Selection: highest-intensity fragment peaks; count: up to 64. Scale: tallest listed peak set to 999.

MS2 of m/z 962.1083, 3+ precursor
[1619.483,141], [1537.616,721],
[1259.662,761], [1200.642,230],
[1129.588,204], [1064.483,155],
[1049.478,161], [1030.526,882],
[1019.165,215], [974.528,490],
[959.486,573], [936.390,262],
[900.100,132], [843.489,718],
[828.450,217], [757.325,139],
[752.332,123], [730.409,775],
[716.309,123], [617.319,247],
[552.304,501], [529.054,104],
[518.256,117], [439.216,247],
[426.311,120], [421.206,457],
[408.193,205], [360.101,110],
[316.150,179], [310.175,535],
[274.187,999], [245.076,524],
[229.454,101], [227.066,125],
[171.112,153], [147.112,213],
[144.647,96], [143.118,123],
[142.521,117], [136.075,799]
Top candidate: LSDLDGDGYLDEDEFAVAMYLIEYK
Match confidence: near certain, 99%
Other candidates: -
PTMs: none; Molecular formula: C130H190N26O46S; Precursor error: -0.6 ppm; Cleavages seen: 14 of 24; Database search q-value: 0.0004; Precursor neutral mass: 2883.303 Da; Order taken from the database: L1-D3, L4-D7, G8-Y9, D11-E14, Y20-L21
Annotated peaks: 136.075 is imm(Y); 143.118 is internal-AV-CO; 147.112 is y1; 171.112 is internal-AV; 227.066 is internal-DE-H2O; 245.076 is internal-DE; 310.175 is y2; 316.150 is b3; 360.101 is internal-DED; 408.193 is internal-MYL; 421.206 is y3-H2O; 439.216 is y3; 552.304 is y4; 716.309 is b7; 828.450 is y6; 936.390 is b9; 959.486 is y7; 1030.526 is y8; 1049.478 is b10; 1129.588 is y9; 1200.642 is y10; 1537.616 is b14

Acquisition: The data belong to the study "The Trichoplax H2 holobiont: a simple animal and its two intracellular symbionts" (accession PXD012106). This one is from Trichoplax sp. H2. Sample conditions: material: whole animals. The protease used was trypsin. MS2 spectra: HCD, acquired on Q Exactive.